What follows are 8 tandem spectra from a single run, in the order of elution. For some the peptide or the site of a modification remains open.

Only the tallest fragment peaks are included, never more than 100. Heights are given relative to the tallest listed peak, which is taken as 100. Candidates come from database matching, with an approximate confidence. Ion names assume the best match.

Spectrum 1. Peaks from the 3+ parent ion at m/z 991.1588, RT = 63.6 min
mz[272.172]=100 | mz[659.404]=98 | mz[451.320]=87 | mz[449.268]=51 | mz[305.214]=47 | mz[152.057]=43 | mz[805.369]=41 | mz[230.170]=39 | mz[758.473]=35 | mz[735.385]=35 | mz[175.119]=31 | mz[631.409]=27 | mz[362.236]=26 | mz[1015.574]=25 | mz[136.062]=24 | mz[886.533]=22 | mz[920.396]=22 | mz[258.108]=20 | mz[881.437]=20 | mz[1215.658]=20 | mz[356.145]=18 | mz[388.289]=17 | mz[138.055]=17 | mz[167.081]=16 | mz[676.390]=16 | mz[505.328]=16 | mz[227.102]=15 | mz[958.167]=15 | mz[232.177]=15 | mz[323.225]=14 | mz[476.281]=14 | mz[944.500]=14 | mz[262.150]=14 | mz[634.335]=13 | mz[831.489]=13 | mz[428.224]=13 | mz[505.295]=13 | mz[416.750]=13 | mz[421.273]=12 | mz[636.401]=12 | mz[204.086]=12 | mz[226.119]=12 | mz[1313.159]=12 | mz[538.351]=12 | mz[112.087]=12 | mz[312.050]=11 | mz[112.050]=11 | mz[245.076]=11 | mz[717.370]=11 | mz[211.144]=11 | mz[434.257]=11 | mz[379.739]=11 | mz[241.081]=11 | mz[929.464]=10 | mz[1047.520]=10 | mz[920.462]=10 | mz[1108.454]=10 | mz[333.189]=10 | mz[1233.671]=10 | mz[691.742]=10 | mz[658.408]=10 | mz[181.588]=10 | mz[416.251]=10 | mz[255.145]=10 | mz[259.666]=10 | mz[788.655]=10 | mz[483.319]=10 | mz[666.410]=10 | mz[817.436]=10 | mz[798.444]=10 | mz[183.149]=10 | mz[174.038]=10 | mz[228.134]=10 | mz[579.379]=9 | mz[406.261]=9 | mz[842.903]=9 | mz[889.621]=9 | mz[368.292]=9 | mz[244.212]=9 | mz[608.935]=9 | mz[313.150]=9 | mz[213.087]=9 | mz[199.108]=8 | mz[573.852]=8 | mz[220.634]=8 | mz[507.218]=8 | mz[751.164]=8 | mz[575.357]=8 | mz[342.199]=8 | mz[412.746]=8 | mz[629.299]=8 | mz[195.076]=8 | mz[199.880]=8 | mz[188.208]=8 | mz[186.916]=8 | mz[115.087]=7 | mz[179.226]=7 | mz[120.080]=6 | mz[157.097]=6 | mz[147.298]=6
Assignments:
| m/z | ion |
|---|---|
| 112.087 | immonium R-NH3 |
| 175.119 | y1 |
| 255.145 | y2-NH3 |
| 272.172 | y2 |
| 305.214 | cleaved tag |
| 356.145 | int EPE |
| 362.236 | b1 |
| 421.273 | a2 |
| 428.224 | y4-H3PO4 |
| 449.268 | b2 |
| 631.409 | a4 |
| 659.404 | b4 |
| 758.473 | b5 |
| 886.533 | b6 |
| 929.464 | y14-H3PO4++ |
| 958.167 | precursor-H3PO4+++ |
| 1015.574 | b7 |
| 1215.658 | y8-H3PO4 |
Candidate: [TMTpro]-GSPIVQEPEEASEPK[TMTpro]EESS[Phospho]PR with an M+1 precursor
Confidence: 0.85
Lower-ranked matches: [TMTpro]-GSPIVQEPEEASEPK[TMTpro]EES[Phospho]SPR with an M+1 precursor [0.10]
The fragments leave the site open.
Bonds covered: 8 of 20

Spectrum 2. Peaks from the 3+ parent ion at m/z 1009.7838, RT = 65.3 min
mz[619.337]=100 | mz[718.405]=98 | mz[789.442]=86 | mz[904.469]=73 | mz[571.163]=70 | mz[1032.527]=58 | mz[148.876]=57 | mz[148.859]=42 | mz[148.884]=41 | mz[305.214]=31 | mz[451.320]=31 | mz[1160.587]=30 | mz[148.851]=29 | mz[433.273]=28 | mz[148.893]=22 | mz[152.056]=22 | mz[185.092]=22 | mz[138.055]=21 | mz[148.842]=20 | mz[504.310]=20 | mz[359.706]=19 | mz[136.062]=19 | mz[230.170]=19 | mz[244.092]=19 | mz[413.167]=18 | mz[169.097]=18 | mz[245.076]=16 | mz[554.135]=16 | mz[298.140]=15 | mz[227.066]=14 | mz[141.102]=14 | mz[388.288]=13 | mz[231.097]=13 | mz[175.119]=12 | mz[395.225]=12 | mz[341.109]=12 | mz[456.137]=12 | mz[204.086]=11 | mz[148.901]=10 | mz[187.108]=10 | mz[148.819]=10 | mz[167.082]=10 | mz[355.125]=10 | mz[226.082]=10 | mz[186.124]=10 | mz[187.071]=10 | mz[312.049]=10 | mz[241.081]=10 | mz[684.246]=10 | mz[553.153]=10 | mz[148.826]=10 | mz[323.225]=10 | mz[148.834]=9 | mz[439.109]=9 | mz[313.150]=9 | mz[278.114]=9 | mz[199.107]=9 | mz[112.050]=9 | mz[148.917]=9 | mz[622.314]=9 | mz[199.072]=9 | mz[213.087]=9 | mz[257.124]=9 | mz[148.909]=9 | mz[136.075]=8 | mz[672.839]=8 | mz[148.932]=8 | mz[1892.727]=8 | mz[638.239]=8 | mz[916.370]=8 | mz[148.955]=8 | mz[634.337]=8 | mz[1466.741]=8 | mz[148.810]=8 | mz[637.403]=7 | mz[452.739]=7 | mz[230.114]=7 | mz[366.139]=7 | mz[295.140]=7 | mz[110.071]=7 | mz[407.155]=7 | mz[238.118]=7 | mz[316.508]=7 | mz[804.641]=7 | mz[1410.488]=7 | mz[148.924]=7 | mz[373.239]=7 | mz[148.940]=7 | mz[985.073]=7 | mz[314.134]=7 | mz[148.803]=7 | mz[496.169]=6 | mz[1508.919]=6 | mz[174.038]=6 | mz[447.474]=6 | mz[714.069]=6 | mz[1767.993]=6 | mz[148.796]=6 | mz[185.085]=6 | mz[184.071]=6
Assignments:
| m/z | ion |
|---|---|
| 169.097 | y2-H2O |
| 187.108 | y2 |
| 295.140 | int QSP-H2O |
| 298.140 | int PAE |
| 305.214 | cleaved tag |
| 313.150 | int QSP |
| 433.273 | b1 |
| 504.310 | b2 |
| 619.337 | b3 |
| 718.405 | b4 |
| 789.442 | b5 |
| 904.469 | b6 |
| 1032.527 | b7 |
| 1160.587 | b8 |
Candidate: [TMTpro]-QADVADQQT[Phospho]TELPAENGETENQSPA
Confidence: 0.75
Lower-ranked matches: [TMTpro]-QADVADQQTT[Phospho]ELPAENGETENQSPA [0.10]
The fragments leave the site open.

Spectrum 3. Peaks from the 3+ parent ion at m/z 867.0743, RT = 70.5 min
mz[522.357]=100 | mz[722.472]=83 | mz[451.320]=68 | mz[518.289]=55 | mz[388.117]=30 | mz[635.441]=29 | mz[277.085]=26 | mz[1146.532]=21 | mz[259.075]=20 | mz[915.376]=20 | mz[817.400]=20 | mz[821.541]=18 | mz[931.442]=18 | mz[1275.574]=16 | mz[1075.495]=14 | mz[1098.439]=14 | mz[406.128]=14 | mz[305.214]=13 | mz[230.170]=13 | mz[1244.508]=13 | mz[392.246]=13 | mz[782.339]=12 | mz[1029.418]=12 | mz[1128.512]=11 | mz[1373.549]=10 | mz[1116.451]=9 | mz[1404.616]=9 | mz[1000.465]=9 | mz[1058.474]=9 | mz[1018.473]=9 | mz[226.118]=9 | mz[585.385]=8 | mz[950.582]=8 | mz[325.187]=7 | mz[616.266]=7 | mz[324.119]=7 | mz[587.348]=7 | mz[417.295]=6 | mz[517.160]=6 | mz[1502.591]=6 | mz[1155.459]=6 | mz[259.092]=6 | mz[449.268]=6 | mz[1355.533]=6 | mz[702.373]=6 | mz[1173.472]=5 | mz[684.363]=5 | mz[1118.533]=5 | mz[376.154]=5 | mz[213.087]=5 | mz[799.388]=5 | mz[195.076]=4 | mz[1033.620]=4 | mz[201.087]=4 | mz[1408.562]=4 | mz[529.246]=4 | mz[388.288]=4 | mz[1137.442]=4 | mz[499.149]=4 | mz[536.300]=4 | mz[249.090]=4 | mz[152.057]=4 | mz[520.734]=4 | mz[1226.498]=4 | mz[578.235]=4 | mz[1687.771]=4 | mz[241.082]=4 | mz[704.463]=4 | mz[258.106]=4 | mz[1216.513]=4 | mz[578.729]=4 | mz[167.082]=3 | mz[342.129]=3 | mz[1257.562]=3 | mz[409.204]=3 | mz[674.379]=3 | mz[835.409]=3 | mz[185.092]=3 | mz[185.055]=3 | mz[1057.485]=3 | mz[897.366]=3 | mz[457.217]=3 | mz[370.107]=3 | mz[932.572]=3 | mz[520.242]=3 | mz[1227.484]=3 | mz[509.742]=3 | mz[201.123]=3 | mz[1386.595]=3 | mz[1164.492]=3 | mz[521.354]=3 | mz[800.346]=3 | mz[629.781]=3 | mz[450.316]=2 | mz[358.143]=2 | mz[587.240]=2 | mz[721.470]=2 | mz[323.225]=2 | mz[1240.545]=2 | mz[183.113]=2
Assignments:
| m/z | ion |
|---|---|
| 167.082 | int PS-H2O |
| 183.113 | int SL-H2O |
| 185.092 | int PS |
| 201.087 | int AE |
| 201.123 | int SL |
| 241.082 | int EE-H2O |
| 249.090 | int EM[Oxidation]-CO |
| 258.106 | int GAE |
| 259.075 | int EM[Oxidation]-H2O |
| 259.092 | int EE |
| 277.085 | int EM[Oxidation] |
| 305.214 | cleaved tag |
| 358.143 | int M[Oxidation]EV-H2O |
| 376.154 | int M[Oxidation]EV |
| 388.117 | int EEM[Oxidation]-H2O |
| 392.246 | b1 |
| 406.128 | int EEM[Oxidation] |
| 449.268 | b2 |
| 451.320 | y1 |
| 518.289 | b3-H3PO4 |
| 522.357 | y2 |
| 616.266 | b3 |
| 635.441 | y3 |
| 702.373 | b5-H3PO4 |
| 704.463 | y4-H2O |
| 722.472 | y4 |
| 782.339 | b5-H2O |
| 800.346 | b5 |
| 817.400 | b6-H3PO4 |
| 821.541 | y5 |
| 897.366 | b6-H2O |
| 915.376 | b6 |
| 931.442 | b7-H3PO4 |
| 932.572 | y6-H2O |
| 950.582 | y6 |
| 1018.473 | b8-H3PO4 |
| 1029.418 | b7 |
| 1033.620 | y7-CH4SO |
| 1075.495 | b9-H3PO4 |
| 1098.439 | b8-H2O |
| 1116.451 | b8 |
| 1146.532 | b10-H3PO4 |
| 1155.459 | b9-H2O |
| 1173.472 | b9 |
| 1216.513 | a10 |
| 1226.498 | b10-H2O |
| 1227.484 | b10-NH3 |
| 1244.508 | b10 |
| 1275.574 | b11-H3PO4 |
| 1355.533 | b11-H2O |
| 1373.549 | b11 |
| 1404.616 | b12-H3PO4 |
| 1502.591 | b12 |
Candidate: [TMTpro]-SGS[Phospho]PSDNSGAEEM[Oxidation]EVSLAK[TMTpro]
Confidence: 0.99
Lower-ranked matches: n/a
Precursor mass error: -0.3 ppm; Bonds covered: 17 of 18

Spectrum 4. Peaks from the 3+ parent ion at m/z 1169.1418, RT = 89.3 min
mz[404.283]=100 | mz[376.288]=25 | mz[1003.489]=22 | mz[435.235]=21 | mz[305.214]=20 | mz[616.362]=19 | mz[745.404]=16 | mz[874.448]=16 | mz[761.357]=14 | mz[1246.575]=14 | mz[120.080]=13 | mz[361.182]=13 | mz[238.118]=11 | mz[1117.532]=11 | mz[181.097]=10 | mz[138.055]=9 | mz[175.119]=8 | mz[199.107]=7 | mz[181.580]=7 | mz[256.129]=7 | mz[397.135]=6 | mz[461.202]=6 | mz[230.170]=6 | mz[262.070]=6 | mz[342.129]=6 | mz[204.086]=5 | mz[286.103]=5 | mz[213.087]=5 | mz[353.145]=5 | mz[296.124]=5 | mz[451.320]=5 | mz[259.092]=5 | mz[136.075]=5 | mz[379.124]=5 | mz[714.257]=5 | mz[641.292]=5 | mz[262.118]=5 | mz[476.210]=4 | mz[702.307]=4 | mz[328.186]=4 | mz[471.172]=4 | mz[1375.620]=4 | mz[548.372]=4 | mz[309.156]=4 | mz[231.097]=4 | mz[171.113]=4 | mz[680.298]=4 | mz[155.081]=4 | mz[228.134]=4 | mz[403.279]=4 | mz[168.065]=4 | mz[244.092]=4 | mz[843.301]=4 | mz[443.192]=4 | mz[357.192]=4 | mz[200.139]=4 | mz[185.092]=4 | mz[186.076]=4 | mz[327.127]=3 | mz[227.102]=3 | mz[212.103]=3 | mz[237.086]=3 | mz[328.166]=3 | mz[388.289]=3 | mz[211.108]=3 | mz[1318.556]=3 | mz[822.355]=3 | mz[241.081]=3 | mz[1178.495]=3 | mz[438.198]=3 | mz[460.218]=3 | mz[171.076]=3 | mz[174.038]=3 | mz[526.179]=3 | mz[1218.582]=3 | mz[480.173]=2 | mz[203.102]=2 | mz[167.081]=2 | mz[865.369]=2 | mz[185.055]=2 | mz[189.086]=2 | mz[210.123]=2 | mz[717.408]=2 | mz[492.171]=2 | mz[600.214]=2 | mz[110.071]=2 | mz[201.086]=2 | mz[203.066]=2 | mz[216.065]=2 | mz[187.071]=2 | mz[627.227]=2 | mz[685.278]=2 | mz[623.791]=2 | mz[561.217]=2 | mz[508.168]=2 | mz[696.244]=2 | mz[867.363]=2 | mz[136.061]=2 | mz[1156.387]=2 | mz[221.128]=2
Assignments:
| m/z | ion |
|---|---|
| 120.080 | immonium F |
| 136.075 | immonium Y |
| 155.081 | int GP |
| 171.076 | int TS-H2O |
| 171.113 | int PT-CO |
| 181.097 | int PT-H2O |
| 185.055 | int SD-H2O |
| 185.092 | int PD-CO |
| 189.086 | int TS |
| 199.107 | int PT |
| 201.086 | int AE |
| 203.066 | int SD |
| 203.102 | int TE-CO |
| 213.087 | int PD |
| 231.097 | int TE |
| 238.118 | int GPT-H2O |
| 241.081 | int EE-H2O |
| 244.092 | int EN |
| 256.129 | int GPT |
| 259.092 | int EE |
| 262.118 | int FN |
| 296.124 | y2 |
| 305.214 | cleaved tag |
| 342.129 | int PDE |
| 376.288 | a1 |
| 404.283 | b1 |
| 443.192 | y3 |
| 460.218 | int PTFN |
| 471.172 | int PDEE |
| 600.214 | int PDEEE |
| 616.362 | b3 |
| 641.292 | y5 |
| 680.298 | y6-H2O |
| 714.257 | int PDEEEN |
| 717.408 | a4 |
| 745.404 | b4 |
| 874.448 | b5 |
| 1003.489 | b6 |
| 1117.532 | b7 |
| 1218.582 | a8 |
| 1246.575 | b8 |
| 1375.620 | b9 |
Candidate: [TMTpro]-VPDEEENEESDTETSTSDS[Phospho]AAEAGPTFNY
Confidence: 0.20
Lower-ranked matches: [TMTpro]-VPDEEENEESDTETSTS[Phospho]DSAAEAGPTFNY [0.20]; [TMTpro]-VPDEEENEESDTETS[Phospho]TSDSAAEAGPTFNY [0.15]; [TMTpro]-VPDEEENEESDTETST[Phospho]SDSAAEAGPTFNY [0.10]
The fragments leave the site open.

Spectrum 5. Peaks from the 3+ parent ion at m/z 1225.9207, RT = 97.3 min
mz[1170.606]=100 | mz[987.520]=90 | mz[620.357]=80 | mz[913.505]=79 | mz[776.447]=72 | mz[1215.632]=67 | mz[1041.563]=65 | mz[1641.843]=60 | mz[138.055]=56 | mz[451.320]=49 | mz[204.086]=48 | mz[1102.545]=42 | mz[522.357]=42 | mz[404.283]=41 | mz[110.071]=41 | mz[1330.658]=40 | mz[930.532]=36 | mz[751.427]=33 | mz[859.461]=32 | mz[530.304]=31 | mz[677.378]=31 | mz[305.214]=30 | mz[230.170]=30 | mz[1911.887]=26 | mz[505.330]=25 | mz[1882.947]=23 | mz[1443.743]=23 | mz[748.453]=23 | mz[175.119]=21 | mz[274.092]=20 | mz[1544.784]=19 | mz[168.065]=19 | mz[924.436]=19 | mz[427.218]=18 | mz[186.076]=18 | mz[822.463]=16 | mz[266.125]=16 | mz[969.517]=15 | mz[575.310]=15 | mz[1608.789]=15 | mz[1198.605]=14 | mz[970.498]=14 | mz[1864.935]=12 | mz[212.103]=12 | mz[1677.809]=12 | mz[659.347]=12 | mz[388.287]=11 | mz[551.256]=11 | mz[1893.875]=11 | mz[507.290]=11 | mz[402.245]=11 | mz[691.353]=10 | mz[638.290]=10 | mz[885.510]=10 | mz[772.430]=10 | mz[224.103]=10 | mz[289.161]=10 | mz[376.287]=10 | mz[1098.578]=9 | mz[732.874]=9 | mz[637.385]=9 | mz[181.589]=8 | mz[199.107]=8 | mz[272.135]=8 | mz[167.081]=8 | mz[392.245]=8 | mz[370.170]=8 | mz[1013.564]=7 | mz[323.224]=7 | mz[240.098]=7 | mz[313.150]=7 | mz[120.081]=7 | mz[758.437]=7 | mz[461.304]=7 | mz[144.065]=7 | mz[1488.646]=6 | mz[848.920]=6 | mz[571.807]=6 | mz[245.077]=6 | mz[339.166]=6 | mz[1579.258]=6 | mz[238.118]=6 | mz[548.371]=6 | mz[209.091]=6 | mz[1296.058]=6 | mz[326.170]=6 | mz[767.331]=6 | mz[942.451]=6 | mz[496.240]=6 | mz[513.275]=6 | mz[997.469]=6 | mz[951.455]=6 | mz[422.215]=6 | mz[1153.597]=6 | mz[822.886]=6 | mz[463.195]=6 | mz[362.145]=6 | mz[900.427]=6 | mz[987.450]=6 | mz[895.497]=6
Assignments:
| m/z | ion |
|---|---|
| 110.071 | immonium H |
| 175.119 | y1 |
| 199.107 | int PT |
| 212.103 | int PN |
| 266.125 | int HQ |
| 272.135 | y2-NH3 |
| 289.161 | y2 |
| 305.214 | cleaved tag |
| 339.166 | int PGSP |
| 376.287 | a1 |
| 402.245 | y3 |
| 404.283 | b1 |
| 422.215 | int GVHQ |
| 427.218 | int PTLD |
| 505.330 | b2 |
| 513.275 | y4-NH3 |
| 530.304 | y4 |
| 620.357 | b3 |
| 659.347 | y5 |
| 677.378 | b4 |
| 691.353 | b10++ |
| 732.874 | b11-H3PO4++ |
| 748.453 | a5 |
| 758.437 | b5-H2O |
| 772.430 | y6 |
| 776.447 | b5 |
| 859.461 | y7 |
| 885.510 | a6 |
| 895.497 | b6-H2O |
| 913.505 | b6 |
| 969.517 | y8-H2O |
| 970.498 | y8-NH3 |
| 987.520 | y8 |
| 1013.564 | a7 |
| 1041.563 | b7 |
| 1102.545 | y9 |
| 1170.606 | b8 |
| 1198.605 | y10-NH3 |
| 1215.632 | y10 |
| 1330.658 | y11 |
| 1443.743 | y12 |
| 1544.784 | y13 |
| 1608.789 | b13-H3PO4 |
| 1641.843 | y14 |
| 1864.935 | y17-H2O |
| 1882.947 | y17 |
Candidate: [TMTpro]-VTN[Deamidated]GVHQEPNT[Phospho]GSSPGSPTLDIDQSIEQLNR
Confidence: 0.90
Lower-ranked matches: n/a
Precursor mass error: +0.5 ppm; Bonds covered: 24 of 30

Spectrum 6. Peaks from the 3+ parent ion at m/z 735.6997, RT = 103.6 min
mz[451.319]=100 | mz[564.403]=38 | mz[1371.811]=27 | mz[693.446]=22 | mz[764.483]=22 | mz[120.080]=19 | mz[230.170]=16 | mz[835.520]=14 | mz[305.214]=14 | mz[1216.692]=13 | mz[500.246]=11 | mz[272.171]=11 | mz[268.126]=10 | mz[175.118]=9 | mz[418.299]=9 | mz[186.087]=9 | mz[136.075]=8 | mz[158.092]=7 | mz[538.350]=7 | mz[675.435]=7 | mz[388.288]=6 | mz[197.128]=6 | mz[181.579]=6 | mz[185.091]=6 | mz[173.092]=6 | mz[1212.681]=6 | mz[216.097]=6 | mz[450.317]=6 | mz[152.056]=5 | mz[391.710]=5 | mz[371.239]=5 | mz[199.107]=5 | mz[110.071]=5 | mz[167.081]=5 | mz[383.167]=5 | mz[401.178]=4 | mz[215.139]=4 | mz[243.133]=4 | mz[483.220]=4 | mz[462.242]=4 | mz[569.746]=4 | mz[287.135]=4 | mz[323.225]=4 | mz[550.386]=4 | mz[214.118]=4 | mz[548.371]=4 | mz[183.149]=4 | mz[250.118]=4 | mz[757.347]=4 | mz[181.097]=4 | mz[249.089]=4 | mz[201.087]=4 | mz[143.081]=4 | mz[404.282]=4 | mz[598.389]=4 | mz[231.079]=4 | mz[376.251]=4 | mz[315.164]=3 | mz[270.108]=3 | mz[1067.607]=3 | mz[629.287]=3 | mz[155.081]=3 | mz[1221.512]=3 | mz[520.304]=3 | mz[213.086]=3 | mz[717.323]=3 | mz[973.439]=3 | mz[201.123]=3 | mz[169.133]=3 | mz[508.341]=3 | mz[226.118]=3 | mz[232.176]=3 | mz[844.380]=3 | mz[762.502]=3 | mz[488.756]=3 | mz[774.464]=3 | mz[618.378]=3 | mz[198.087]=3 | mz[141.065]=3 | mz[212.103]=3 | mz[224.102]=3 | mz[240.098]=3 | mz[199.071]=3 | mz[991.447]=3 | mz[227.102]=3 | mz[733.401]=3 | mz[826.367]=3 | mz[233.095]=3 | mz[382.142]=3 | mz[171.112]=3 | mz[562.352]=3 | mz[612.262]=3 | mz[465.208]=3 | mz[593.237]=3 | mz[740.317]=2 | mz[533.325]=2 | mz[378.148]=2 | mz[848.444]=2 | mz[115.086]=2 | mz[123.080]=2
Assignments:
| m/z | ion |
|---|---|
| 115.086 | int AA-CO |
| 120.080 | immonium F |
| 143.081 | int AA |
| 155.081 | int AT-H2O |
| 158.092 | a2 |
| 173.092 | int AT |
| 186.087 | b2 |
| 198.087 | int TN-H2O |
| 201.087 | int AE |
| 214.118 | int NV |
| 215.139 | int EI-CO |
| 216.097 | int TN |
| 231.079 | int M[Oxidation]T-H2O |
| 233.095 | int TM |
| 243.133 | int EI |
| 249.089 | int M[Oxidation]T |
| 270.108 | b3-NH3 |
| 287.135 | b3 |
| 305.214 | cleaved tag |
| 315.164 | int TNV |
| 382.142 | int SFM[Oxidation] |
| 383.167 | b4-H2O |
| 401.178 | b4 |
| 451.319 | y1 |
| 483.220 | b5-NH3 |
| 500.246 | b5 |
| 564.403 | y2 |
| 612.262 | b6-NH3 |
| 629.287 | b6 |
| 675.435 | y3-H2O |
| 693.446 | y3 |
| 740.317 | b7-NH3 |
| 757.347 | b7 |
| 764.483 | y4 |
| 826.367 | b8-H2O |
| 835.520 | y5 |
| 844.380 | b8 |
| 973.439 | b9-H2O |
| 991.447 | b9 |
| 1067.607 | y7 |
| 1221.512 | b11-H2O |
Candidate: NATNVEQSFM[Oxidation]TMAAEIK[TMTpro]
Confidence: 0.99
Lower-ranked matches: n/a
Precursor mass error: -0.2 ppm; Bonds covered: 14 of 16

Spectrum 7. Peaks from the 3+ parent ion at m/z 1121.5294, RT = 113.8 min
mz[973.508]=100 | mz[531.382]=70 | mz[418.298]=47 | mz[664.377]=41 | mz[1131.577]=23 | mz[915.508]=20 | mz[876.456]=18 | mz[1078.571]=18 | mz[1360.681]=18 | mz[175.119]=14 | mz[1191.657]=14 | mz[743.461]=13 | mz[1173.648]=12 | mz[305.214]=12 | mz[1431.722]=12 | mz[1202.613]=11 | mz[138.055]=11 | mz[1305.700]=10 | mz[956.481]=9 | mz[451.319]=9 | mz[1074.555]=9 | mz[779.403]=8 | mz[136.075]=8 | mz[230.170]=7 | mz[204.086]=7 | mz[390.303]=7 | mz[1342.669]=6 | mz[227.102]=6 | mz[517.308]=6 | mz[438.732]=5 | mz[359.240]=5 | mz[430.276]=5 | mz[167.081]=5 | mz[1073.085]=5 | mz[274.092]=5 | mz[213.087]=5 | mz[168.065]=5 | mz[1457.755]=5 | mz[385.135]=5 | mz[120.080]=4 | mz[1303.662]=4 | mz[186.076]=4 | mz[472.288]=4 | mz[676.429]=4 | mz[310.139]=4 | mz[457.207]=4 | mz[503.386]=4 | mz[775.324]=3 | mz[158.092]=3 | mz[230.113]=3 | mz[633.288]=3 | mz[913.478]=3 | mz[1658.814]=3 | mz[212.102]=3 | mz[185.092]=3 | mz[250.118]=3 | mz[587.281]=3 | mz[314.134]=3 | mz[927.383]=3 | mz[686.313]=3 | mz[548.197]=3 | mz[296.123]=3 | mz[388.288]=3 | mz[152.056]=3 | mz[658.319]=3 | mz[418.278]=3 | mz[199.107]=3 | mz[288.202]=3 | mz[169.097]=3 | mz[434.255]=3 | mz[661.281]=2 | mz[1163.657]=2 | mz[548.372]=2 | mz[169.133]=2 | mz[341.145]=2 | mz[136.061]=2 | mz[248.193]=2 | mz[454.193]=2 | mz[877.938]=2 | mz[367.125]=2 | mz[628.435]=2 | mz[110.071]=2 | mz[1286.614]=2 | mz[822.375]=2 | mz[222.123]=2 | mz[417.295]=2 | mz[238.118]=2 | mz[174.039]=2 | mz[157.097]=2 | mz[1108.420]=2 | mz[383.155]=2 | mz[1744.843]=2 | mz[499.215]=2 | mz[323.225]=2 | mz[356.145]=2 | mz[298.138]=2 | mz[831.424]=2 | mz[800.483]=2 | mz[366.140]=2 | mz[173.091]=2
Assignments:
| m/z | ion |
|---|---|
| 120.080 | immonium F |
| 136.075 | immonium Y |
| 157.097 | int PS-CO |
| 158.092 | y1-NH3 |
| 167.081 | int PS-H2O |
| 173.091 | int TA |
| 175.119 | y1 |
| 185.092 | int PS |
| 199.107 | int TP |
| 212.102 | int PN |
| 213.087 | int PD |
| 230.113 | int AGT |
| 288.202 | y2 |
| 296.123 | int PSE-H2O |
| 305.214 | cleaved tag |
| 310.139 | int PPD |
| 314.134 | int PSE |
| 359.240 | y3 |
| 390.303 | a1 |
| 418.298 | b1 |
| 430.276 | y4 |
| 438.732 | y8++ |
| 457.207 | int PPDF |
| 503.386 | a2 |
| 517.308 | y5 |
| 531.382 | b2 |
| 628.435 | b3 |
| 664.377 | y6 |
| 779.403 | y7 |
| 876.456 | y8 |
| 956.481 | y9-NH3 |
| 973.508 | y9 |
| 1074.555 | y10 |
| 1131.577 | y11 |
| 1173.648 | b8-NH3 |
| 1202.613 | y12 |
| 1303.662 | y13 |
| 1342.669 | y14-H2O |
| 1360.681 | y14 |
| 1431.722 | y15 |
| 1744.843 | y18 |
Candidate: [TMTpro]-LLPNGDYLNM[Oxidation]S[Phospho]PSEAGTAGTPPDFSAALR
Confidence: 0.50
Lower-ranked matches: [TMTpro]-LLPNGDY[Phospho]LNM[Oxidation]SPSEAGTAGTPPDFSAALR [0.35]
The fragments leave the site open.

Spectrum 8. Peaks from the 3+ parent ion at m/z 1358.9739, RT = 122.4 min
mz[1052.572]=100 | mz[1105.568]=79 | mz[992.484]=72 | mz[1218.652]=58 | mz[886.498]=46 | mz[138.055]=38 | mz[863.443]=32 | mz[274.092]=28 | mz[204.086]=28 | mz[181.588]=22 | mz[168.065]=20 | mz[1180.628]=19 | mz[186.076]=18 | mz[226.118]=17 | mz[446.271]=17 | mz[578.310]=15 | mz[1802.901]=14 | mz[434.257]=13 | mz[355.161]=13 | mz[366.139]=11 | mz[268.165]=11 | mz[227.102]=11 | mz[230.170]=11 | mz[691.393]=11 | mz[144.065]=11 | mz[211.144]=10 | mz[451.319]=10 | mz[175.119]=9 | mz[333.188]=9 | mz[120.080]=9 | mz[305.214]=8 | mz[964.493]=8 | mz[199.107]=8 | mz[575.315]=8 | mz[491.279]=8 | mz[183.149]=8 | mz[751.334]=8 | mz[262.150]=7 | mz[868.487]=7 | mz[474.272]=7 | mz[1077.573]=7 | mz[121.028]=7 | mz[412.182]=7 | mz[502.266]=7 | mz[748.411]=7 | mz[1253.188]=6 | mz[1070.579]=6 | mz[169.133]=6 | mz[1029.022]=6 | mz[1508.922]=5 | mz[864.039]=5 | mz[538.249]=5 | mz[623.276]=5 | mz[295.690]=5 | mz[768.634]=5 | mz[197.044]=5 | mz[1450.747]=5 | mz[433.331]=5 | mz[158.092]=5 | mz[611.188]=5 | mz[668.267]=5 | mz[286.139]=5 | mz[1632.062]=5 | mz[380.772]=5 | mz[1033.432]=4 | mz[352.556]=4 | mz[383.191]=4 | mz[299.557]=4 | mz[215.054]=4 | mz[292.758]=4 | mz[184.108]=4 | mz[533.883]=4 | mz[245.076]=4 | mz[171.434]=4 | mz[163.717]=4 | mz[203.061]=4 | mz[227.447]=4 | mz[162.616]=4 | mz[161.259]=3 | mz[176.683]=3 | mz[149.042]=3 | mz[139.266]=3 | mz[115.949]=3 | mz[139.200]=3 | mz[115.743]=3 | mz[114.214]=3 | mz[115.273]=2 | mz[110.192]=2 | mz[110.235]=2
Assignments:
| m/z | ion |
|---|---|
| 158.092 | y1-NH3 |
| 175.119 | y1 |
| 183.149 | int LP-CO |
| 199.107 | int PT |
| 211.144 | int LP |
| 226.118 | int PQ |
| 227.102 | int EP |
| 245.076 | int DE |
| 262.150 | y2 |
| 268.165 | int PLG |
| 286.139 | int LGD |
| 305.214 | cleaved tag |
| 333.188 | y3 |
| 355.161 | int EPQ |
| 412.182 | int PQEG |
| 434.257 | b1 |
| 446.271 | y4 |
| 491.279 | b2 |
| 502.266 | int PLGYA |
| 575.315 | y5 |
| 578.310 | b3 |
| 691.393 | b4 |
| 748.411 | b5 |
| 863.443 | b6 |
| 868.487 | y8-H2O |
| 886.498 | y8 |
| 964.493 | a7 |
| 992.484 | b7 |
| 1052.572 | y10-H3PO4 |
| 1077.573 | a8 |
| 1105.568 | b8 |
| 1180.628 | y12-H3PO4 |
| 1218.652 | b9 |
Candidate: [TMTpro]-EGSLGDELLPLGYAEPEPQEGAS[Phospho]AGAPS[Phospho]PTLELASR with an M+2 precursor
Confidence: 0.50
Lower-ranked matches: [TMTpro]-EGSLGDELLPLGY[Phospho]AEPEPQEGASAGAPS[Phospho]PTLELASR with an M+2 precursor [0.40]
The fragments leave the site open.

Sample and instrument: In terms of species, the sample is from Mus musculus. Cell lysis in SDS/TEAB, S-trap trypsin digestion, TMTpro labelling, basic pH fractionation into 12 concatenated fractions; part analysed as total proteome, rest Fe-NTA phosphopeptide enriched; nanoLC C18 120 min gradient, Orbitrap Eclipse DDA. The sample: material: chondrocytes; extract: phosphopeptide enriched (Fe-NTA); fraction: 10. The enzyme used for digestion was trypsin.